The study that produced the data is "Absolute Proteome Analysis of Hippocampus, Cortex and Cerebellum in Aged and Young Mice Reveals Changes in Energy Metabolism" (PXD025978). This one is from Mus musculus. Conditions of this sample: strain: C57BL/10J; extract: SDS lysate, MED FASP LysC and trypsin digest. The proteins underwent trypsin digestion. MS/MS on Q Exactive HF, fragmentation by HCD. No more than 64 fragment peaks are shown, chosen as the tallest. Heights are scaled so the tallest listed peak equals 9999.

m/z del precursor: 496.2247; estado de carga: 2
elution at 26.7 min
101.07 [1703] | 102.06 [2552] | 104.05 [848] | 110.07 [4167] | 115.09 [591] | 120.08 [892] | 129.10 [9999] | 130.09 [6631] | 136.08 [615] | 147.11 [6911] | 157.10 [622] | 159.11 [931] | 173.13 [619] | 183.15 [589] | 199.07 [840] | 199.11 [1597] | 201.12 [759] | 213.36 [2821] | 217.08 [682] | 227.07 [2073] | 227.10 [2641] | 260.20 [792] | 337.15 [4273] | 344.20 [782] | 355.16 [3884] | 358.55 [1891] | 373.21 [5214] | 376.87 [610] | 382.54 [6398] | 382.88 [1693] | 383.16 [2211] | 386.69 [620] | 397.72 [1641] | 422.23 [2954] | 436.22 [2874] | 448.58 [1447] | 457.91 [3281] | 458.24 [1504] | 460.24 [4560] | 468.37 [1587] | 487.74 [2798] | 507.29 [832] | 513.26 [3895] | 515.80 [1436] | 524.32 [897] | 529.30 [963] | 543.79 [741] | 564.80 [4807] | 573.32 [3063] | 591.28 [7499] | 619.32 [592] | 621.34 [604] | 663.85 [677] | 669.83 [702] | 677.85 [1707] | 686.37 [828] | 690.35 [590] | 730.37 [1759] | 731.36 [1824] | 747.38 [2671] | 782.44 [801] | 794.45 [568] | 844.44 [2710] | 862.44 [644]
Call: EDGVMSPEK (prob. 99%)
Elemental formula: C40H66N10O17S | Intensity explained: 37% | Backbone bonds with an ion: 6 of 8 | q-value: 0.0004 | Protein: Reticulon-4 (Rtn4, Q99P72) | Organism: Mus musculus | Observed mass: 990.435 Da
Marked peaks: 102.06 is a1+, 104.05 is imm. M, 129.10 is y1-H2O+, 130.09 is y1-NH3+, 147.11 is y1+, 217.08 is a2+, 227.07 is b2-H2O+, 373.21 is y3+, 383.16 is b4-H2O+, 460.24 is y4+, 591.28 is y5+, 690.35 is y6+, 747.38 is y7+